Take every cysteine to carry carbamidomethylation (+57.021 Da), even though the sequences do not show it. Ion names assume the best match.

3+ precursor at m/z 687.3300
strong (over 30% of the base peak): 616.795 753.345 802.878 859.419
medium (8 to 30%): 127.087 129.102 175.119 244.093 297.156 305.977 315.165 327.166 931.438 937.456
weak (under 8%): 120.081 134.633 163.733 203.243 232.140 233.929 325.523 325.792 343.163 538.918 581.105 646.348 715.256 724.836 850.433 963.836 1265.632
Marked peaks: 120.081 -> imm. F, 175.119 -> y1, 244.093 -> b3, 315.165 -> a4, 343.163 -> b4, 616.795 -> y11++, 724.836 -> y13++, 753.345 -> y14++, 802.878 -> y15++, 859.419 -> y16++, 937.456 -> y18++
Peptide call: ADGVLVGTDGRYSSMAASFR (prob. 90%)
Elemental formula: C87H138N26O30S; Monoisotopic mass: 2058.9793 Da; Mass error: -5.4 ppm; Share of listed intensity explained: 70%; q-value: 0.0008; Protein match: PDZK1-interacting protein 1 (PDZK1IP1, Q13113); Organism: Homo sapiens; Precursor neutral mass: 2058.968 Da

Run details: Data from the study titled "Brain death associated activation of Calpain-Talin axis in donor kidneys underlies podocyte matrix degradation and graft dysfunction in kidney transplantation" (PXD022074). Species of origin: Homo sapiens. Experimental condition: run type: fraction series; material: kidney cortex biopsy, pooled; fraction: gel slice 23. The proteins had been digested by trypsin. Instrument: Q Exactive HF.